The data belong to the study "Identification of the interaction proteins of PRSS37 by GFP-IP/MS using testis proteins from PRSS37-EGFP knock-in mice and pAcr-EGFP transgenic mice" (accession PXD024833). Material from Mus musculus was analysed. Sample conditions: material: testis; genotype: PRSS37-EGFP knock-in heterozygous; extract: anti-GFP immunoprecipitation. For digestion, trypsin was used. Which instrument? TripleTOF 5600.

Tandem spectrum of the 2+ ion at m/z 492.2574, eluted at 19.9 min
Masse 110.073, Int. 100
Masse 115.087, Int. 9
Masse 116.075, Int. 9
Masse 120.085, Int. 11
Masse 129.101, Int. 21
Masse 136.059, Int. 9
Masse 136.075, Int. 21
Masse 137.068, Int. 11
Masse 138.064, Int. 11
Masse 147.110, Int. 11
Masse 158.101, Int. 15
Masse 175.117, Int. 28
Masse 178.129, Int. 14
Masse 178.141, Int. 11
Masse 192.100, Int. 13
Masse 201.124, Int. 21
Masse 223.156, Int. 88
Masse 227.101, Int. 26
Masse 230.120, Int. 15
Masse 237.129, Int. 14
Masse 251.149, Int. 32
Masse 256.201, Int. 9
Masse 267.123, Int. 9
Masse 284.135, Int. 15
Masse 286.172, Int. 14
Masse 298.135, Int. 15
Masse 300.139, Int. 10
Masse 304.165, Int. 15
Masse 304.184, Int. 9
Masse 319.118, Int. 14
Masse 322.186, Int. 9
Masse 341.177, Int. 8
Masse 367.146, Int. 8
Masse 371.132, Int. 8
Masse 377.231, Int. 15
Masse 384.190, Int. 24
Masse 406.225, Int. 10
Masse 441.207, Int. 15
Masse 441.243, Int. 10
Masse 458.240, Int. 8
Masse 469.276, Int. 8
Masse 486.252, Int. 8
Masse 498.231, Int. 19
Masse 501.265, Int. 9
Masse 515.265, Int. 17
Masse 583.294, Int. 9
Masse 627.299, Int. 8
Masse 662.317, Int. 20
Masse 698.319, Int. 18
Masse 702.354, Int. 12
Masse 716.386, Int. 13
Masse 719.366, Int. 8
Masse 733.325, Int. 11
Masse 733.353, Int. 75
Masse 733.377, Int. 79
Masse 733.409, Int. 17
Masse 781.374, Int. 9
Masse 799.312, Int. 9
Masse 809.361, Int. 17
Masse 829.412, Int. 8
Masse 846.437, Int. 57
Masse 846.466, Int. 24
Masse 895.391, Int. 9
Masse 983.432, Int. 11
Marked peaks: 110.07 H immonium, 223.16 a2, 733.35 y7, 846.44 y8, 251.15 b2, 175.12 y1, 227.10 int. PE, 384.19 y3-NH3, 662.32 y6, 498.23 y5-NH3, 515.27 y5, 304.17 y2, 441.21 y4-NH3, 583.29 b6, 322.19 b3, 458.24 y4, 829.41 y8-NH3
Potential peptides:
1. HIAFGGPER	0.99
Modifications: none
Bond coverage: 8 of 8
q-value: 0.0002
Protein's organism: Mus musculus
Order taken from the database: none